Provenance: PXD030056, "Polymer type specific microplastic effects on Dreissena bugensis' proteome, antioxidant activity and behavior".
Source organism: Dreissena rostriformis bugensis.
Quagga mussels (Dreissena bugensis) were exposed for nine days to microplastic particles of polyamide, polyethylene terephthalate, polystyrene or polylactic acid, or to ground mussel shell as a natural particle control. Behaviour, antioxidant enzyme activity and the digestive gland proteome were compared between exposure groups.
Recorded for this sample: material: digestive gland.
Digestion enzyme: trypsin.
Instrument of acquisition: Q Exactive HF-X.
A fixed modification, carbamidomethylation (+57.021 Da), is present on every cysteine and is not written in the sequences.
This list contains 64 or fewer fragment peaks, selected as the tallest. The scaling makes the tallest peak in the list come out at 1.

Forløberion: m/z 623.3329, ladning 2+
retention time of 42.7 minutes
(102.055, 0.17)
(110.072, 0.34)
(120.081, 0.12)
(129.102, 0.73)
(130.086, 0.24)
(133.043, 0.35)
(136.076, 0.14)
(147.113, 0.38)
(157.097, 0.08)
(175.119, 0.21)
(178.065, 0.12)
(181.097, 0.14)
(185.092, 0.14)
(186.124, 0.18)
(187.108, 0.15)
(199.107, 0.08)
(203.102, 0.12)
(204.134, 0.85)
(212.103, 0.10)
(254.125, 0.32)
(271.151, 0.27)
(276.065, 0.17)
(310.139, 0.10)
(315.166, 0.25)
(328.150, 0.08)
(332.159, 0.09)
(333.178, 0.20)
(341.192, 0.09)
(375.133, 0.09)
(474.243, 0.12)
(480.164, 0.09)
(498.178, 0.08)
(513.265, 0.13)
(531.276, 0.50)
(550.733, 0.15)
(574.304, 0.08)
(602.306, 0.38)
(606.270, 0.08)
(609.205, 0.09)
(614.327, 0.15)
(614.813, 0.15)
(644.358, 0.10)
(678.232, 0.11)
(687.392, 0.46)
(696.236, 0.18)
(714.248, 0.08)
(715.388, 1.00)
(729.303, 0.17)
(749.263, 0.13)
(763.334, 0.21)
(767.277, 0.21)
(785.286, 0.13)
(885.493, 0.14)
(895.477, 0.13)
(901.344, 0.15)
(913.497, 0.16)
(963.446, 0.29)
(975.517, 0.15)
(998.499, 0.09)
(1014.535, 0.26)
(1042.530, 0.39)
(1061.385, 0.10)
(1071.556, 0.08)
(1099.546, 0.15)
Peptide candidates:
1) NRPAYLPTEGK (very strong, 99%)
Elemental formula: C55H88N16O17
Monoisotopic mass: 1244.6513 Da
Mass error: -0.1 ppm
Share of listed intensity explained: 66%
Backbone bonds with an ion: 6 of 10
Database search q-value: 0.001
Source protein: F-actin cross-linking protein (DPMN_090261, A0A9D4KXE1)
Location: 348-358
Specificity: one end was not made by the enzyme
Peak identities: {"imm. E": 102.055, "y1-H2O": 129.102, "y1-NH3": 130.086, "imm. Y": 136.076, "y1": 147.113, "internal PT-H2O": 181.097, "y2-H2O": 186.124, "y2-NH3": 187.108, "internal PT": 199.107, "y2": 204.134, "b2-NH3": 254.125, "b2": 271.151, "internal PTE-H2O": 310.139, "y3-H2O": 315.166, "internal PTE": 328.150, "internal PAY": 332.159, "y3": 333.178, "y5-H2O": 513.265, "y5": 531.276, "b5": 602.306, "parent-H2O²⁺": 614.327, "parent-NH3²⁺": 614.813, "y6": 644.358, "a6": 687.392, "b6": 715.388, "a8": 885.493, "b8-H2O": 895.477, "b8": 913.497, "y9": 975.517, "a9": 1014.535, "b9": 1042.530, "a10": 1071.556, "b10": 1099.546}